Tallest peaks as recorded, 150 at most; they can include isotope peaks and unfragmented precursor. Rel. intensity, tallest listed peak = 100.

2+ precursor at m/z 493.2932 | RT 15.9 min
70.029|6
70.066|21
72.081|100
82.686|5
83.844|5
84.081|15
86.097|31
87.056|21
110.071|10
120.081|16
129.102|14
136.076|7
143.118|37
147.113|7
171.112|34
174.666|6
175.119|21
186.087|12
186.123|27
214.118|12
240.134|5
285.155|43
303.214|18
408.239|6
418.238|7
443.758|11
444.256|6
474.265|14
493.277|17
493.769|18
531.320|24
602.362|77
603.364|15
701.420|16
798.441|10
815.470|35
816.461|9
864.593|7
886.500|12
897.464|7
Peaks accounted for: 72.081 = imm V; 84.081 = imm K-NH3; 86.097 = imm L/I; 87.056 = imm N; 129.102 = y1-H2O; 143.118 = a2; 147.113 = y1; 171.112 = b2; 186.087 = AN internal; 186.123 = NV-CO internal; 214.118 = NV internal; 285.155 = b3; 303.214 = y2; 408.239 = y7++; 418.238 = y3; 443.758 = y8++; 444.256 = y8++ isotope; 531.320 = y4; 602.362 = y5; 603.364 = y5 isotope; 701.420 = y6; 798.441 = y7-NH3; 815.470 = y7; 886.500 = y8
Candidate peptides:
1. VANVAIDRK (prob. 0.99)
Theoretical neutral mass: 984.5716 Da
Explained intensity: 77%
Bond coverage: 8 of 8

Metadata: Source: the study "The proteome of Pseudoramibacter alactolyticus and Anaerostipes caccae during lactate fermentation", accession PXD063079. Organisms in this study: Anaerostipes caccae and Pseudoramibacter alactolyticus. The sample: material: cells; time: mid-exponential phase. Peptides were generated by digestion with trypsin. Note that the data were acquired on Q Exactive with HCD fragmentation.